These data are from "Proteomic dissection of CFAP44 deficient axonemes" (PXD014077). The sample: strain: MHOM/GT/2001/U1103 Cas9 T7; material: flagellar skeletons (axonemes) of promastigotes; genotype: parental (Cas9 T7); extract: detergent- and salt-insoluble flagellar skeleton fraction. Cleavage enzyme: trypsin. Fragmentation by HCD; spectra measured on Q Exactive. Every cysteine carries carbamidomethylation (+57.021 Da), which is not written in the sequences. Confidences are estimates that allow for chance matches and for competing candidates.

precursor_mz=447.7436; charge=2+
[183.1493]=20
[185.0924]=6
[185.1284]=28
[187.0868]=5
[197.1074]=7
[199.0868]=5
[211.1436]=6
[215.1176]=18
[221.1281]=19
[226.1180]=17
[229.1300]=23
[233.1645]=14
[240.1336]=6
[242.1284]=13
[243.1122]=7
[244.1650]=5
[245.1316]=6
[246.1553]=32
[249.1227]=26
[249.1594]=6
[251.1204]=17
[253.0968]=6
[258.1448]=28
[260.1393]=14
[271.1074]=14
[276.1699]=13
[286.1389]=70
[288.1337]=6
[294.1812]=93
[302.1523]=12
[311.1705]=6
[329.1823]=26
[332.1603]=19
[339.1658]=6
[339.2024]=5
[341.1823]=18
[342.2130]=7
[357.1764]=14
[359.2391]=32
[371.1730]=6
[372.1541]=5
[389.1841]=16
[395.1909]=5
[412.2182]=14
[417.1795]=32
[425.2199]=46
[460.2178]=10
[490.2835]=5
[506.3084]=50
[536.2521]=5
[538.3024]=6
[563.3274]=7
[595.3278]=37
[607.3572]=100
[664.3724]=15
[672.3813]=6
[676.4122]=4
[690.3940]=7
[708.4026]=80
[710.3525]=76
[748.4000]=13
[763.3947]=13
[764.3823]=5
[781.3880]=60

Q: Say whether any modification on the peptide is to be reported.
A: None to report.

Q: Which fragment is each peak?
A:
246.1553,y2
359.2391,y3
506.3084,y4
607.3572,y5
708.4026,y6
288.1337,b2
389.1841,b3
536.2521,b4
229.1300,y2-NH3
342.2130,y3-NH3
690.3940,y6-H2O
371.1730,b3-H2O
260.1393,a2

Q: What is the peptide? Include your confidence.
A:
1. WTTFIAR | 0.99